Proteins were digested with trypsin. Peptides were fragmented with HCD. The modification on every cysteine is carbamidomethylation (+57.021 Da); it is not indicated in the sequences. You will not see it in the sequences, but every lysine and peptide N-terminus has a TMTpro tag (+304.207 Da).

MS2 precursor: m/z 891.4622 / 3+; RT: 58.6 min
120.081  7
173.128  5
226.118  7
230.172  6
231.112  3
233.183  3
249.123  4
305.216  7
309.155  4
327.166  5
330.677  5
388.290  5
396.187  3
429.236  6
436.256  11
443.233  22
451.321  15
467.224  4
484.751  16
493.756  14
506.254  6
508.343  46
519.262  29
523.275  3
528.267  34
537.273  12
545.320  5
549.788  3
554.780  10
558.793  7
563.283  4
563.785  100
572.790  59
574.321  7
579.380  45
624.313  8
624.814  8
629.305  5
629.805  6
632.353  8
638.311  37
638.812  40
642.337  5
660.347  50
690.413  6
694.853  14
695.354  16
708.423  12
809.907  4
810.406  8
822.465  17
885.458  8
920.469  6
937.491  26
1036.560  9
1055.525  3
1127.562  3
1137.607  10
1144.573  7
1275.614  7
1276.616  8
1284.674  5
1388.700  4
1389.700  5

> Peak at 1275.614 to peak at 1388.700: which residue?
Gap: 113.086 | Match: leucine or isoleucine (L/I) | Residue mass: 113.084

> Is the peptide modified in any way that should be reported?
Modifications to report: none.

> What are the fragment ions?
451.321 → y1
508.343 → y2
579.380 → y3
708.423 → y4
822.465 → y5
937.491 → y6
1036.560 → y7
1137.607 → y8
1284.674 → y9
436.256 → b1
660.347 → b3
330.677 → b3(2+)
885.458 → b5
443.233 → b5(2+)
493.756 → b6(2+)
537.273 → b7(2+)
1144.573 → b8
572.790 → b8(2+)
1275.614 → b9
638.311 → b9(2+)
1388.700 → b10
694.853 → b10(2+)
690.413 → y4-H2O
920.469 → y6-NH3
642.337 → b3-H2O
484.751 → b6-H2O(2+)
1055.525 → b7-H2O
528.267 → b7-H2O(2+)
563.785 → b8-H2O(2+)
629.305 → b9-H2O(2+)
809.907 → b12-H2O(2+)
545.320 → a2
632.353 → a3
226.118 → int PQ
231.112 → int FT-H2O
249.123 → int FT
309.155 → int PQT-H2O
327.166 → int PQT
120.081 → imm F
305.216 → intact tag
629.805 → b9-H2O(2+) M+1
638.812 → b9(2+) M+1
695.354 → b10(2+) M+1
810.406 → b12-H2O(2+) M+1
1276.616 → b9 M+1
1389.700 → b10 M+1

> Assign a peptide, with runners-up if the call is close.
- MHSPQTSAMLFTVDNEAGK	almost certain

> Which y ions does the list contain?
y1, y2, y3, y4, y5, y6, y7, y8 and y9.

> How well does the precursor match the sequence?
The computed m/z is 891.4604; the error is therefore +2.0 ppm.